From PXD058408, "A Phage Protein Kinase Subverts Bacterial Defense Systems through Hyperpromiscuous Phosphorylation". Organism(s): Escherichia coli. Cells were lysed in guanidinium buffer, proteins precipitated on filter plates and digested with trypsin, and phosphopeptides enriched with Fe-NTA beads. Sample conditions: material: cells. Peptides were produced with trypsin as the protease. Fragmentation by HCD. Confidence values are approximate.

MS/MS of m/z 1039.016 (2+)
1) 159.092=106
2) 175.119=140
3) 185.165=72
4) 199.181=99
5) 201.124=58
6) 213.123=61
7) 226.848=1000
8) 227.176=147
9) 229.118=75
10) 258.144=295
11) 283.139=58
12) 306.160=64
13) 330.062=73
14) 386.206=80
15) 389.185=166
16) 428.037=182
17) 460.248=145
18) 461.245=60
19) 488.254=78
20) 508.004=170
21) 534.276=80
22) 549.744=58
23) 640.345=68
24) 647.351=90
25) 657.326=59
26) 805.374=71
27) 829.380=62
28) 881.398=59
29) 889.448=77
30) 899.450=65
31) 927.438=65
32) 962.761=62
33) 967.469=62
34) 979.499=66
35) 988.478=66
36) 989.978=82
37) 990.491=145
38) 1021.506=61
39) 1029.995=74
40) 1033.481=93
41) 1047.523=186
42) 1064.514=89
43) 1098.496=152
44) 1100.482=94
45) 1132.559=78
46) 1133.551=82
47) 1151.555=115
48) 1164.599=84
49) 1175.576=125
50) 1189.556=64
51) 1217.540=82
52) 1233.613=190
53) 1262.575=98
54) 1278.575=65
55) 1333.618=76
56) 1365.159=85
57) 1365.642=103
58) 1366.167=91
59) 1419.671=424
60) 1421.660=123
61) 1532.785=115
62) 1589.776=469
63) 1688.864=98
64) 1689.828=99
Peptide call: SGLMVGLGETNEEIIEVMR
Conf.: 99%
Could also be: none
Modified residues: none; Elemental formula: C87H149N23O31S2; Theoretical neutral mass: 2076.0231 Da; Source protein: Lipoyl synthase (lipA, P60718); Position in protein: 232-250; Neutral mass: 2076.017 Da; Order not shown by the fragments: S1-L3, G8-E9, N11-I14, E16-V17
Fragment ions: y14 1589.776; y12 1419.671; b3 258.144; y10 1233.613; b4 389.185; y1 175.119; y13 1532.785; y15 1688.864; y5 647.351; y4 534.276; y9 1132.559; b5 488.254; parent-H2O 2+ 1029.995; b7-H2O 640.345; y2 306.160